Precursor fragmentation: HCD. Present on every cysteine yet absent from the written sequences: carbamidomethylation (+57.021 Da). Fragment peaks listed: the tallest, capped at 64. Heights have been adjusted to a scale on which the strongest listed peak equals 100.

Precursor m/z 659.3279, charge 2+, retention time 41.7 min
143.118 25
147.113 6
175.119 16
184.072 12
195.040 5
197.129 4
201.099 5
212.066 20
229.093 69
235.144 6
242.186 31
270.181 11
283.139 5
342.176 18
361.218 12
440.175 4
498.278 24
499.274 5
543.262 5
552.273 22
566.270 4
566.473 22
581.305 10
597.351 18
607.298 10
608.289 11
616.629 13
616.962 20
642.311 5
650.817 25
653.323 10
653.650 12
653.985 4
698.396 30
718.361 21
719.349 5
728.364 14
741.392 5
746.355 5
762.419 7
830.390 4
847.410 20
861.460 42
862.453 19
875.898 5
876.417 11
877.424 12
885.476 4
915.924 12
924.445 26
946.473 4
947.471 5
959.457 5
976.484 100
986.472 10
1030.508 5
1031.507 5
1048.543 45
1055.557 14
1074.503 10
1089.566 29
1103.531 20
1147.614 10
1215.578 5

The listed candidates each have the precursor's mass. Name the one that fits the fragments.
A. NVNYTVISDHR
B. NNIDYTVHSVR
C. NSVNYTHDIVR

Select B (NNIDYTVHSVR). The number of matched b and y ions is 1 for A, 10 for B and 1 for C.

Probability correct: 0.90
Ions assigned: y1 175.119, y3 361.218, y4 498.278, y5 597.351, y6 698.396, y7 861.460, y8 976.484, y9 1089.566, b2 229.093, b3 342.176, y8-NH3 959.457, b2-NH3 212.066, b4-NH3 440.175, a2 201.099, precursor-NH3 2+ 650.817